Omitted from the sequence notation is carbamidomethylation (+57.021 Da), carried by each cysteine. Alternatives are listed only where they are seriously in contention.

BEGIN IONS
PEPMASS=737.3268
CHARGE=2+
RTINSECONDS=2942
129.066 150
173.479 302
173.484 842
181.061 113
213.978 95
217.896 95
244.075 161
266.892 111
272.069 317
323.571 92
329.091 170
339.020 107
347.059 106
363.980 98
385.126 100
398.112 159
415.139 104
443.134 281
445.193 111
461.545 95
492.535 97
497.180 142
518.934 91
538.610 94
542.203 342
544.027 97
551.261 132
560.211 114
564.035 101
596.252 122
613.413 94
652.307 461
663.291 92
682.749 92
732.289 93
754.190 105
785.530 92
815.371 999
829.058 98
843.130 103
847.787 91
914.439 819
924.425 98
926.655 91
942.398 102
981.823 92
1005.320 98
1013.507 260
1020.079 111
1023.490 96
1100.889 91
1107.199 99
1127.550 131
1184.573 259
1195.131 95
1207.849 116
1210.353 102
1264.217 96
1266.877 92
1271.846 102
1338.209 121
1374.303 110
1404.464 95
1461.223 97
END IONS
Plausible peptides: {"ECGNVVYTNVM[+31.9898]R": "85%", "something else": "15%"}
Modified residues: dioxidation on M11
Mass error: +0.2 ppm
Share of listed intensity explained: 40%
Bonds covered: 7 of 11
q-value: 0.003
Protein match: Gbp1p (GBP1, Q39568)
Position in protein: 33-44
Fragment annotation:
551.261 → y4
652.307 → y5 +T
815.371 → y6 +Y
914.439 → y7 +V
1013.507 → y8 +V
1127.550 → y9 +N
1184.573 → y10 +G
560.211 → b5
272.069 → b2-18
329.091 → b3-18
443.134 → b4-18
542.203 → b5-18

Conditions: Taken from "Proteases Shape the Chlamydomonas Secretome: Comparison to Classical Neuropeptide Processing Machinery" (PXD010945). The material is from Chlamydomonas reinhardtii. Sample details: material: soluble secretome of mating gametes; extract: SDS-PAGE gel slice, tryptic digest. Protease for the digest: trypsin. The mass spectrometer used was Orbitrap Fusion, with HCD as the fragmentation method.